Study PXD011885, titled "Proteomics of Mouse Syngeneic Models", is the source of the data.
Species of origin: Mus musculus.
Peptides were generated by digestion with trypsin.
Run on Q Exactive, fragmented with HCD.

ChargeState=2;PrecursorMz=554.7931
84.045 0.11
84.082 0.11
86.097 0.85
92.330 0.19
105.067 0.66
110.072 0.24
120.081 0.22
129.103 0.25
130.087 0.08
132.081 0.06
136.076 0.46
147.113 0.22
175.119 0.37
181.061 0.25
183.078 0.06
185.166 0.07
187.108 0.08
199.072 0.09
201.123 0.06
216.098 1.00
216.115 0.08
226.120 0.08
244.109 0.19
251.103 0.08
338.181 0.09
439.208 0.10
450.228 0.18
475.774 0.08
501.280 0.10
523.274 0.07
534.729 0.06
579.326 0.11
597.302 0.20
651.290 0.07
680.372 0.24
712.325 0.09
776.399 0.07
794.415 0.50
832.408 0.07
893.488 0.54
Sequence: SQVNTLQYR - 99%
Modified residues: none | Error: +3.9 ppm | Bonds covered: 6 of 8 | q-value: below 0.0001 | Protein: MKIAA4152 protein (Enpp5, Q5DTL0) | Location: 459-467 | Organism: Mus musculus | Precursor neutral mass: 1107.572 Da
Identified fragments:
| m/z | ion |
|---|---|
| 84.045 | immonium Q-NH3 |
| 86.097 | immonium L/I |
| 136.076 | immonium Y |
| 175.119 | y1 |
| 199.072 | b2-NH3 |
| 216.098 | b2 |
| 338.181 | y2 |
| 579.326 | y4 |
| 680.372 | y5 |
| 776.399 | y6-H2O |
| 794.415 | y6 |
| 893.488 | y7 |